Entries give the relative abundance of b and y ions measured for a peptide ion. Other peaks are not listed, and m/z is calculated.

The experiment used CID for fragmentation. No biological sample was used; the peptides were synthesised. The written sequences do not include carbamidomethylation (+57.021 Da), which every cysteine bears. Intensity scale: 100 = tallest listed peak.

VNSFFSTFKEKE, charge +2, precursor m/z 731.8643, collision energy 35
214.119(5) = b2|276.155(11) = y2|301.151(11) = b3|405.198(11) = y3|434.724(2) = y7++|448.219(2) = b4|
508.258(9) = y8++|529.769(5) = b9++|533.293(33) = y4|581.793(16) = y9++|594.290(5) = b10++|595.287(9) = b5|
625.309(71) = y10++|658.338(56) = b11++|680.361(25) = y5|682.320(51) = b6|781.409(24) = y6|783.367(4) = b7|
868.441(100) = y7|930.436(7) = b8|1015.509(98) = y8|1058.531(5) = b9|1162.578(27) = y9|1187.573(53) = b10|
1249.610(35) = y10|1315.668(4) = b11

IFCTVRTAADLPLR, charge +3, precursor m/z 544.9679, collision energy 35
249.674(1) = y4++|261.160(11) = b2|385.256(13) = y3|389.207(3) = b6++|421.190(7) = b3|439.731(3) = b7++|
475.250(7) = b8++|498.340(11) = y4|506.799(6) = y9++|510.768(9) = b9++|556.333(4) = y10++|568.282(8) = b10++|
606.857(22) = y11++|613.367(11) = y5|624.824(3) = b11++|684.404(15) = y6|686.872(100) = y12++|755.441(1) = y7|
760.406(18) = y13++|856.489(2) = y8

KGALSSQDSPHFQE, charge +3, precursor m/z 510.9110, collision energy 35
148.060(4) = y1|329.153(1) = y5++|336.687(4) = b7++|370.245(3) = b4|372.669(6) = y6++|394.201(10) = b8++|
423.187(2) = y3|430.183(2) = y7++|437.717(14) = b9++|457.277(4) = b5|486.243(2) = b10++|537.728(5) = y9++|
544.309(3) = b6|554.773(1) = b11++|628.307(4) = b12++|657.299(7) = y5|672.367(3) = b7|692.336(100) = b13++|
701.815(1) = y13++|744.331(3) = y6|787.394(3) = b8|859.358(4) = y7|874.427(2) = b9